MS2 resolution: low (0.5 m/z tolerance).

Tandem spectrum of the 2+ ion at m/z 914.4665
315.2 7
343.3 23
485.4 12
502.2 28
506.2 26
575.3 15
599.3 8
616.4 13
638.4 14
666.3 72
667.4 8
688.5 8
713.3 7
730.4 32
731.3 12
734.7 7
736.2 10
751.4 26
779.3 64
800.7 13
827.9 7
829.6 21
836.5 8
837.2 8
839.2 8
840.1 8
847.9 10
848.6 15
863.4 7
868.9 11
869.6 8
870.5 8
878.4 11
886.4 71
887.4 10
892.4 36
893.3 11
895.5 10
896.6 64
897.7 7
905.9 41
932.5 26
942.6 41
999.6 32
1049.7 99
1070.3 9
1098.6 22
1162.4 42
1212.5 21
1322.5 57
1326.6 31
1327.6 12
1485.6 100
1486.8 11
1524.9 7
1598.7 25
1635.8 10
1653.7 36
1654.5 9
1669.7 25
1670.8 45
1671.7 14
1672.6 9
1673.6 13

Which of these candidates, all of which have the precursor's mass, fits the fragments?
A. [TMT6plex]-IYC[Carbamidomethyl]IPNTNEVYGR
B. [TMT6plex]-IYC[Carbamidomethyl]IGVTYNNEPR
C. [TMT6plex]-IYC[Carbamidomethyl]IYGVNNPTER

C, which is [TMT6plex]-IYC[Carbamidomethyl]IYGVNNPTER.

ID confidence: 99%
Fragment assignments: y4+ at 502.2, y5+ +N at 616.4, y6+ +N at 730.4, y7+ +V at 829.6, y8+ +G at 886.4, y9+ +Y at 1049.7, y10+ +I at 1162.4, y11+ +C[Carbamidomethyl] at 1322.5, y12+ +Y at 1485.6, b1+ +[TMT6plex]-I at 343.3, b2+ +Y at 506.2, b3+ +C[Carbamidomethyl] at 666.3, b4+ +I at 779.3, b5+ +Y at 942.6, b6+ +G at 999.6, b7+ +V at 1098.6, b8+ +N at 1212.5, b9+ +N at 1326.6, b11+ +PT at 1524.9, b12+ +E at 1653.7, y5-NH3+ at 599.3, y6-NH3+ at 713.3, b12-H2O+ at 1635.8, a1+ at 315.2, a3+ at 638.4, a4+ at 751.4, b3+ isotope at 667.4, y6+ isotope at 731.3, y8+ isotope at 887.4, b9+ isotope at 1327.6, y12+ isotope at 1486.8